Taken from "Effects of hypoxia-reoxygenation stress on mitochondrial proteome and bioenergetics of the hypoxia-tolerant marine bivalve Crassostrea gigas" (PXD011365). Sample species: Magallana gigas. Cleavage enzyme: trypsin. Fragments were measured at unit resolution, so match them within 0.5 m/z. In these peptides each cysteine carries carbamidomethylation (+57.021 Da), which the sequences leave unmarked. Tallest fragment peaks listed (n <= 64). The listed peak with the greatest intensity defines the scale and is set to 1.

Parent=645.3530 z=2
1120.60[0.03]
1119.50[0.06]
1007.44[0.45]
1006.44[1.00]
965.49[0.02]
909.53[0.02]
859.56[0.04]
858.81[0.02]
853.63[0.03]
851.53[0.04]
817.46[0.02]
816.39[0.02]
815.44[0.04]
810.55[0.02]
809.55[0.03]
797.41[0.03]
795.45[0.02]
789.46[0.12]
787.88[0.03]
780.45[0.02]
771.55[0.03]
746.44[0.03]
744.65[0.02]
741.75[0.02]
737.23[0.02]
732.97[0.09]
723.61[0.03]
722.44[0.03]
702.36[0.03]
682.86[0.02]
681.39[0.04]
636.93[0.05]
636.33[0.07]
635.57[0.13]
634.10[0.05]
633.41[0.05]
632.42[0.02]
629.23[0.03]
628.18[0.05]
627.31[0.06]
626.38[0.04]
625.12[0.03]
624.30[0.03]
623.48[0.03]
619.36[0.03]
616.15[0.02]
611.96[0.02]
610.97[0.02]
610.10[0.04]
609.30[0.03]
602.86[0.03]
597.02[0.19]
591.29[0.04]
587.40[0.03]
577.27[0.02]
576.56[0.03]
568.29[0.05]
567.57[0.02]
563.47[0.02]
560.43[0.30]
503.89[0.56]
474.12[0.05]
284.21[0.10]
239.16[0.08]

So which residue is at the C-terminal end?
Residue: lysine (K).

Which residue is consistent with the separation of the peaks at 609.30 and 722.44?
Between the peaks lies a gap of 113.14, matching leucine or isoleucine (L/I), for which the residue mass is 113.08.

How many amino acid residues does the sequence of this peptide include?
Residues: 11.

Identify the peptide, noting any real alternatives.
VAIPEVLEEYK
Estimated probability: 99%
Alternatives: -

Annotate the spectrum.
* 568.29 = y4
* 681.39 = y5
* 780.45 = y6
* 909.53 = y7
* 1006.44 = y8
* 503.89 = y8^2
* 560.43 = y9^2
* 284.21 = b3
* 609.30 = b6
* 722.44 = b7
* 851.53 = b8
* 591.29 = b6-H2O
* 1007.44 = y8 M+1